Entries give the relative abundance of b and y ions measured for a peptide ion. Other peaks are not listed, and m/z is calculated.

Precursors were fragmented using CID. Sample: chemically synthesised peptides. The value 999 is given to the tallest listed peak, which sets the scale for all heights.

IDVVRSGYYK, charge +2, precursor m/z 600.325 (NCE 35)
229.118 : 20 "b2+"
292.182 : 20 "b5++"
310.176 : 80 "y2+"
328.187 : 30 "b3+"
436.735 : 30 "y7++"
473.239 : 20 "y3+"
486.269 : 999 "y8++"
527.272 : 10 "b9++"
530.261 : 10 "y4+"
543.783 : 170 "y9++"
583.356 : 70 "b5+"
617.293 : 40 "y5+"
670.388 : 10 "b6+"
727.410 : 30 "b7+"
773.394 : 70 "y6+"
872.462 : 80 "y7+"
890.473 : 220 "b8+"
971.531 : 60 "y8+"
1053.536 : 230 "b9+"
1086.558 : 40 "y9+"

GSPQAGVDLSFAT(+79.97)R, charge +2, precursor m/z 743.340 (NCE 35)
356.133 : 20 "y2+"
370.172 : 30 "b4+"
427.170 : 20 "y3+"
441.209 : 60 "b5+"
498.231 : 40 "b6+"
523.239 : 30 "y9++"
558.758 : 10 "y10++"
574.238 : 70 "y4+"
597.299 : 120 "b7+"
622.787 : 170 "y11++"
661.271 : 160 "y5+"
671.314 : 999 "y12++"
712.326 : 220 "b8+"
714.830 : 260 "y13++"
774.355 : 70 "y6+"
825.410 : 60 "b9+"
889.382 : 210 "y7+"
912.442 : 40 "b10+"
988.450 : 40 "y8+"
1045.471 : 190 "y9+"
1059.510 : 20 "b11+"
1116.509 : 90 "y10+"
1130.548 : 30 "b12+"
1244.567 : 20 "y11+"
1311.562 : 20 "b13+"

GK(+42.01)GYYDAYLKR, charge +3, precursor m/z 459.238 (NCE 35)
228.134 : 70 "b2+"
285.156 : 10 "b3+"
325.703 : 60 "y5++"
416.298 : 10 "y3+"
546.280 : 50 "y8++"
574.790 : 999 "y9++"
726.309 : 10 "b6+"

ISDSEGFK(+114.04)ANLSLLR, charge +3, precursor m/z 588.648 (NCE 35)
175.119 : 50 "y1+"
201.123 : 290 "b2+"
244.663 : 20 "y4++"
288.203 : 110 "y2+"
301.205 : 20 "y5++"
316.150 : 150 "b3+"
358.227 : 100 "y6++"
393.745 : 50 "y7++"
401.287 : 190 "y3+"
403.182 : 130 "b4+"
488.319 : 999 "y4+"
489.730 : 240 "b8++"
514.814 : 340 "y8++"
525.249 : 130 "b9++"
532.225 : 300 "b5+"
582.270 : 200 "b10++"
601.403 : 250 "y5+"
616.859 : 340 "y10++"
638.812 : 250 "b11++"
681.380 : 140 "y11++"
682.328 : 120 "b12++"
715.446 : 410 "y6+"
724.896 : 320 "y12++"
736.315 : 260 "b7+"
738.870 : 50 "b13++"
782.410 : 699 "y13++"
786.483 : 360 "y7+"
795.412 : 230 "b14++"
825.926 : 609 "y14++"
978.453 : 90 "b8+"
1028.621 : 30 "y8+"
1049.490 : 40 "b9+"
1163.533 : 20 "b10+"

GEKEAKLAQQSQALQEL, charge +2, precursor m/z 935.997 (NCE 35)
389.203 : 60 "y3+"
444.209 : 50 "b4+"
502.287 : 30 "y4+"
515.246 : 90 "b5+"
573.324 : 40 "y5+"
643.341 : 110 "b6+"
649.839 : 20 "b12++"
685.357 : 70 "b13++"
701.383 : 40 "y6+"
714.396 : 20 "y13++"
741.899 : 130 "b14++"
756.425 : 220 "b7+"
778.918 : 20 "y14++"
788.415 : 120 "y7+"
805.928 : 709 "b15++"
827.462 : 320 "b8+"
842.965 : 200 "y15++"
870.450 : 999 "b16++"
916.473 : 70 "y8+"
955.521 : 190 "b9+"
1044.532 : 110 "y9+"
1083.579 : 280 "b10+"
1115.569 : 90 "y10+"
1170.611 : 110 "b11+"
1228.653 : 70 "y11+"
1298.670 : 200 "b12+"
1356.748 : 80 "y12+"
1369.707 : 190 "b13+"
1427.785 : 70 "y13+"
1482.791 : 290 "b14+"
1556.828 : 30 "y14+"

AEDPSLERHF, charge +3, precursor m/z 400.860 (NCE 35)
166.086 : 20 "y1+"
201.087 : 190 "b2+"
294.648 : 10 "y4++"
303.145 : 10 "y2+"
316.114 : 50 "b3+"
394.706 : 40 "y6++"
443.233 : 390 "y7++"
500.199 : 140 "b5+"
500.746 : 999 "y8++"
518.246 : 20 "b9++"
565.267 : 210 "y9++"

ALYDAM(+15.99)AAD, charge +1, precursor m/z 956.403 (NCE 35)
423.154 : 40 "y4+"
463.219 : 20 "b4+"
494.192 : 30 "y5+"
534.256 : 10 "b5+"
609.218 : 30 "y6+"
681.291 : 230 "b6+"
752.328 : 470 "b7+"
772.282 : 120 "y7+"
823.365 : 999 "b8+"
885.366 : 10 "y8+"